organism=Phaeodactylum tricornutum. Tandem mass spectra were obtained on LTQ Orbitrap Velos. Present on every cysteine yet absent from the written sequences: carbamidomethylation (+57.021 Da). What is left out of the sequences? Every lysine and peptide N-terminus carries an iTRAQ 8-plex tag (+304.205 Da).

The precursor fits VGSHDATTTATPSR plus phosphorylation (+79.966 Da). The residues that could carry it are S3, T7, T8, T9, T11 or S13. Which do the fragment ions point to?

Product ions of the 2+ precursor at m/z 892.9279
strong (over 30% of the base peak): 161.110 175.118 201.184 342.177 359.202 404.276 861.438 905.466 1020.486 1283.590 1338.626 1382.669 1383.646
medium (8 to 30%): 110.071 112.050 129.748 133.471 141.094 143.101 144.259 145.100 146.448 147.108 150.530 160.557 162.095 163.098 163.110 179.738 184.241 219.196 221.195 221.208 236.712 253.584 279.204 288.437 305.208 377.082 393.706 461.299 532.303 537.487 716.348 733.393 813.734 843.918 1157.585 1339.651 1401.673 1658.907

The fragment evidence, y9 at 905.466 and y10 at 1020.486, agrees with S3 but not with T7. A modification at S3 accounts for y7 at 733.393, y9 at 905.466 and y10 at 1020.486, whereas one at T8 does not. Looking at y7 at 733.393, y9 at 905.466 and y10 at 1020.486, the match is with S3, not with T9. Answer: S3 (VGS(+79.97)HDATTTATPSR).

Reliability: 99%
Ion assignments:
  175.118 y1
  359.202 y3
  733.393 y7
  905.466 y9
  1020.486 y10
  404.276 b1
  461.299 b2
  342.177 y3-17
  716.348 y7-17
  1283.590 y13-98
  843.918 precursor-98^2+
  110.071 imm(H)
  305.208 whole tag